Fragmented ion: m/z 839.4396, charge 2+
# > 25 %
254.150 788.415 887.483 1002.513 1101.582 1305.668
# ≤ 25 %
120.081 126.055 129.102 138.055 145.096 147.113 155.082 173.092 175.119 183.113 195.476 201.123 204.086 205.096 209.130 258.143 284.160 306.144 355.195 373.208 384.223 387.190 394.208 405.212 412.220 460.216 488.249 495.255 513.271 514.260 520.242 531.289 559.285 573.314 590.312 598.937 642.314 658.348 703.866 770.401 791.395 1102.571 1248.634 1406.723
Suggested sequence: ATVTGFVDVPTGKEEK
Assignment confidence: very high
PTMs: none
Elemental formula: C74H120N18O26
Mass error: +1.5 ppm
Share of listed intensity explained: 86%
Bond coverage: 10 of 15
From protein: Cathepsin L (DPMN_046119, A0A9D4D7B4)
Measured neutral mass: 1676.865 Da
Residues whose order the peaks leave open: A1-T2, P10-T11, G12-E15
Peak annotations: F immonium at 120.081; y1-H2O at 129.102; a2 at 145.096; y1 at 147.113; b2-H2O at 155.082; b2 at 173.092; int. TV-H2O at 183.113; int. TV at 201.123; int. GF at 205.096; b3-H2O at 254.150; y2-H2O at 258.143; int. TGF at 306.144; b4-H2O at 355.195; b4 at 373.208; int. PTGK at 384.223; y3-H2O at 387.190; int. VTGF at 405.212; b5-H2O at 412.220; b6-H2O at 559.285; y5 at 590.312; int. PTGKEE at 642.314; b7-H2O at 658.348; y13²⁺ at 703.866; y7-H2O at 770.401; y7 at 788.415; b8 at 791.395; y8 at 887.483; y9 at 1002.513; y10 at 1101.582; y11 at 1248.634; y12 at 1305.668; y13 at 1406.723

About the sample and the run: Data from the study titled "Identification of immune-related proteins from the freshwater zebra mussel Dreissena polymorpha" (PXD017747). Species: Dreissena polymorpha. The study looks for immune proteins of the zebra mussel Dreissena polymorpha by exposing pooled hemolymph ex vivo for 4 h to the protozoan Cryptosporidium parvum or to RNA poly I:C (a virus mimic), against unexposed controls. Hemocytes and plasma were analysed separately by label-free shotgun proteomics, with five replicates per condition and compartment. Proteolytic enzyme: trypsin. The spectra were recorded on Q Exactive HF.